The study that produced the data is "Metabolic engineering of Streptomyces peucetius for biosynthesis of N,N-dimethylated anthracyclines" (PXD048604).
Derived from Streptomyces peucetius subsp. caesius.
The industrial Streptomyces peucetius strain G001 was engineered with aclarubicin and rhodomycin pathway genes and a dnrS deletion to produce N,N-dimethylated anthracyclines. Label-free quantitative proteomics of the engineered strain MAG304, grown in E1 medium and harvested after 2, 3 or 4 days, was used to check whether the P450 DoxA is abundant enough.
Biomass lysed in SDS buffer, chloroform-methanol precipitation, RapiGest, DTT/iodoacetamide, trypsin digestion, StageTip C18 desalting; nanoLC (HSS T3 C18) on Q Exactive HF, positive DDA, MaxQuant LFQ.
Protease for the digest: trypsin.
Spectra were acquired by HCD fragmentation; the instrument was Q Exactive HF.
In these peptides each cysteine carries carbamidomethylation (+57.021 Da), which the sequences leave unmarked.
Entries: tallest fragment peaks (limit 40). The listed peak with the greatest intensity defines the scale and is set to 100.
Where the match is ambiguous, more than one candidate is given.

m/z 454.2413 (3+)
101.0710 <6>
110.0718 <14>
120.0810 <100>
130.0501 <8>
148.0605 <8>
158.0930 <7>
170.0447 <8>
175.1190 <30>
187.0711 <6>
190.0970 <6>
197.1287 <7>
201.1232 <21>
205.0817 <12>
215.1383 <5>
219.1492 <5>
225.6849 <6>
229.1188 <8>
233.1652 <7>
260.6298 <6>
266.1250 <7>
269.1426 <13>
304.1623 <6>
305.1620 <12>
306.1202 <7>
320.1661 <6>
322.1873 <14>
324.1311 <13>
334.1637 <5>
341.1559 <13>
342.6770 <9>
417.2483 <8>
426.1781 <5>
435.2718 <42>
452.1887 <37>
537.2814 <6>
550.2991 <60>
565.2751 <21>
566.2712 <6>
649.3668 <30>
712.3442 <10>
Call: ADHQIFVDLFR
Estimated probability: 99%
Molecular formula: C63H93N17O17 | Monoisotopic mass: 1359.6935 Da | Explained intensity: 75% | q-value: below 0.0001 | Species: Streptomyces peucetius | Order not fixed by the main ion series: A1-D2
Peak labels: 175.12 = y(1); 322.19 = y(2); 435.27 = y(3); 550.30 = y(4); 649.37 = y(5); 187.07 = b(2); 324.13 = b(3); 452.19 = b(4); 565.28 = b(5); 712.34 = b(6); 158.09 = y(1)-NH3; 305.16 = y(2)-NH3; 306.12 = b(3)-H2O; 537.28 = a(5); 201.12 = int(DL-CO); 229.12 = int(DL); 266.13 = int(HQ); 101.07 = imm(Q); 110.07 = imm(H); 120.08 = imm(F)